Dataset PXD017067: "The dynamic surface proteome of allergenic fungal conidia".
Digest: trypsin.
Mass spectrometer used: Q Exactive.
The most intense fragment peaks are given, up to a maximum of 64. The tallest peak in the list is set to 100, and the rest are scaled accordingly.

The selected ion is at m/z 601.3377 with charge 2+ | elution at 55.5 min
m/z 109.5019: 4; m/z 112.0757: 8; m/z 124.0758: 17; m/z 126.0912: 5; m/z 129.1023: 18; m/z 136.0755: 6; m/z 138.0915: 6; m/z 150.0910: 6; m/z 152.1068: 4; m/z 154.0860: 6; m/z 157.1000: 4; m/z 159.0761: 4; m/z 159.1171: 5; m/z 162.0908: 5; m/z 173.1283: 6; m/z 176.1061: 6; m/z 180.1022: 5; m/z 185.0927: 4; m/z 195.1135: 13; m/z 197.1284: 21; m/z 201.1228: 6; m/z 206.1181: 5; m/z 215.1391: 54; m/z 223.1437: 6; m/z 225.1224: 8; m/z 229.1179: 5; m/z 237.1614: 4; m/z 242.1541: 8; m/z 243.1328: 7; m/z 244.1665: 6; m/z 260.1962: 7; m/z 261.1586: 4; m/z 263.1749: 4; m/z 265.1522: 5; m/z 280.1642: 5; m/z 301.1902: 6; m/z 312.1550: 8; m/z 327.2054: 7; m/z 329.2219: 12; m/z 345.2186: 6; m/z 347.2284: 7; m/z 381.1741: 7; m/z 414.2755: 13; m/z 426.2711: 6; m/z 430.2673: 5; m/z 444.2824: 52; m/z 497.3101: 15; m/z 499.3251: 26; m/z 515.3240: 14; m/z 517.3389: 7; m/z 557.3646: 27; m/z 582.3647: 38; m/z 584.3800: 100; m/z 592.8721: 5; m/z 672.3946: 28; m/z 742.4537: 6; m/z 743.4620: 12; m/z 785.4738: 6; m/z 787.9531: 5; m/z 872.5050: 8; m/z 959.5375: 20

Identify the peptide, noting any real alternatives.
* ELSSIDLPSLK (99%)

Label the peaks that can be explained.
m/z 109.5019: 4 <unknown>; m/z 112.0757: 8 <unknown>; m/z 124.0758: 17 <unknown>; m/z 126.0912: 5 <unknown>; m/z 129.1023: 18 <y1-H2O>; m/z 136.0755: 6 <unknown>; m/z 138.0915: 6 <unknown>; m/z 150.0910: 6 <unknown>; m/z 152.1068: 4 <unknown>; m/z 154.0860: 6 <unknown>; m/z 157.1000: 4 <unknown>; m/z 159.0761: 4 <unknown>; m/z 159.1171: 5 <unknown>; m/z 162.0908: 5 <unknown>; m/z 173.1283: 6 <unknown>; m/z 176.1061: 6 <unknown>; m/z 180.1022: 5 <unknown>; m/z 185.0927: 4 <unknown>; m/z 195.1135: 13 <unknown>; m/z 197.1284: 21 <unknown>; m/z 201.1228: 6 <unknown>; m/z 206.1181: 5 <unknown>; m/z 215.1391: 54 <a2>; m/z 223.1437: 6 <unknown>; m/z 225.1224: 8 <b2-H2O>; m/z 229.1179: 5 <unknown>; m/z 237.1614: 4 <unknown>; m/z 242.1541: 8 <unknown>; m/z 243.1328: 7 <b2>; m/z 244.1665: 6 <unknown>; m/z 260.1962: 7 <y2>; m/z 261.1586: 4 <unknown>; m/z 263.1749: 4 <unknown>; m/z 265.1522: 5 <unknown>; m/z 280.1642: 5 <unknown>; m/z 301.1902: 6 <unknown>; m/z 312.1550: 8 <b3-H2O>; m/z 327.2054: 7 <unknown>; m/z 329.2219: 12 <unknown>; m/z 345.2186: 6 <unknown>; m/z 347.2284: 7 <y3>; m/z 381.1741: 7 <unknown>; m/z 414.2755: 13 <unknown>; m/z 426.2711: 6 <y4-H2O>; m/z 430.2673: 5 <unknown>; m/z 444.2824: 52 <y4>; m/z 497.3101: 15 <unknown>; m/z 499.3251: 26 <unknown>; m/z 515.3240: 14 <unknown>; m/z 517.3389: 7 <unknown>; m/z 557.3646: 27 <y5>; m/z 582.3647: 38 <unknown>; m/z 584.3800: 100 <unknown>; m/z 592.8721: 5 <unknown>; m/z 672.3946: 28 <y6>; m/z 742.4537: 6 <unknown>; m/z 743.4620: 12 <unknown>; m/z 785.4738: 6 <y7>; m/z 787.9531: 5 <unknown>; m/z 872.5050: 8 <y8>; m/z 959.5375: 20 <y9>

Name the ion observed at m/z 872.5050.
Identity of m/z 872.5050: y8 - the last 8 residues (SIDLPSLK), charge 1+.

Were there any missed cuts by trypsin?
There are none.

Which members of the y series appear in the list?
y2, y3, y4, y5, y6, y7, y8 and y9.

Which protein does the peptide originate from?
Protein ecm33 (ecm33, Q4WNS8, Aspergillus fumigatus), residues 277 to 287.